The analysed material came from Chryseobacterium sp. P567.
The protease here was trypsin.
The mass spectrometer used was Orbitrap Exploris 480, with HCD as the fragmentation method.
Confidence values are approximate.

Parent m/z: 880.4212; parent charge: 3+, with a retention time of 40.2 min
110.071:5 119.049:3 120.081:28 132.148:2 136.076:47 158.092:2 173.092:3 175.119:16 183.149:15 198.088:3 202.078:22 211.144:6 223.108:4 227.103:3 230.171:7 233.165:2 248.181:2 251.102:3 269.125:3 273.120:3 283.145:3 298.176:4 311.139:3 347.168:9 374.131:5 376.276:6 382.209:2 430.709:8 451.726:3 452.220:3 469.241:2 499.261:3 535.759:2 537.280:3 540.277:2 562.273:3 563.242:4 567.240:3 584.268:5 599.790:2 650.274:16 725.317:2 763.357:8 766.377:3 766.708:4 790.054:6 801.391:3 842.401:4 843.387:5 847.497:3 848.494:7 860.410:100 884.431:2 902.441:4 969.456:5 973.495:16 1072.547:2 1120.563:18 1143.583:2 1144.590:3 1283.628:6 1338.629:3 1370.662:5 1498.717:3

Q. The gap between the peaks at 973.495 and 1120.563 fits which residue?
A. For a gap of 147.068, the match is phenylalanine (F), with residue mass 147.068.

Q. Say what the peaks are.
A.
| m/z | ion |
|---|---|
| 120.081 | Imm-F |
| 136.076 | Imm-Y |
| 158.092 | y1-17 |
| 173.092 | int(TA) |
| 175.119 | y1 |
| 183.149 | int(PI-28) |
| 211.144 | int(PI) |
| 223.108 | int(SY-28) |
| 251.102 | int(SY) |
| 269.125 | int(NGP) |
| 273.120 | y2-17 |
| 283.145 | int(YF-28) |
| 298.176 | int(PIS) |
| 311.139 | int(YF) |
| 347.168 | y3 |
| 374.131 | b4 |
| 382.209 | int(NGPI) |
| 430.709 | y8^2 |
| 563.242 | y5 |
| 567.240 | b6-17 |
| 584.268 | b6 |
| 650.274 | y6 |
| 725.317 | b8-17 |
| 763.357 | y7 |
| 842.401 | y8-18 |
| 843.387 | y8-17 |
| 860.410 | y8 |
| 969.456 | b11 |
| 973.495 | y9 |
| 1120.563 | y10 |
| 1283.628 | y11 |
| 1338.629 | b16-18 |
| 1370.662 | y12 |
| 1498.717 | y14 |

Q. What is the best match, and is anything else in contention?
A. DSNGPISAGGITAGASYFIPLSSEGDR (confidence 99%)

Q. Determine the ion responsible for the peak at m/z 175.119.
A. That's y1 at m/z 175.119, in other words the last residue (R), charge 1+.